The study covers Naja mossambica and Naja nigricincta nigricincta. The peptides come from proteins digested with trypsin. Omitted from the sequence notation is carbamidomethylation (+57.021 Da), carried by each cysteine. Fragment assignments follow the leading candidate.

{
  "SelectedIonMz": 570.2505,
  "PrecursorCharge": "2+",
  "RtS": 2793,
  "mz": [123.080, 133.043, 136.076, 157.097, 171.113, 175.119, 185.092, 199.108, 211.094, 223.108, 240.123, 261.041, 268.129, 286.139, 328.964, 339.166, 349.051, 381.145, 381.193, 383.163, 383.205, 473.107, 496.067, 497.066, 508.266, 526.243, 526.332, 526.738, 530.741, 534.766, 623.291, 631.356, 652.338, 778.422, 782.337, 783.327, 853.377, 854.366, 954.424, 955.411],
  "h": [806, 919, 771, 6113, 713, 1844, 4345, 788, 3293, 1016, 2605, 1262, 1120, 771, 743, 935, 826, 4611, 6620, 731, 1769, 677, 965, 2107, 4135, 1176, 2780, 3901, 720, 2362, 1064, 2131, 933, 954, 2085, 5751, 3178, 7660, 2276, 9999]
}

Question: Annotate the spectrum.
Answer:
mz,ion
175.119,y1+
508.266,y3+
623.291,y4+
783.327,y5+
854.366,y6+
955.411,y7+
526.738,y8++
185.092,b2+
286.139,b3+
268.129,b3-H2O+
339.166,b4-H2O+
157.097,a2+
171.113,PT-CO internal
199.108,PT internal
133.043,immonium C(cam)

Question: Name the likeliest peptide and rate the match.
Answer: SPTACN[+0.9840]WFR - confident

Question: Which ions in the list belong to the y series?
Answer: y1, y3, y4, y5, y6, y7 and y8.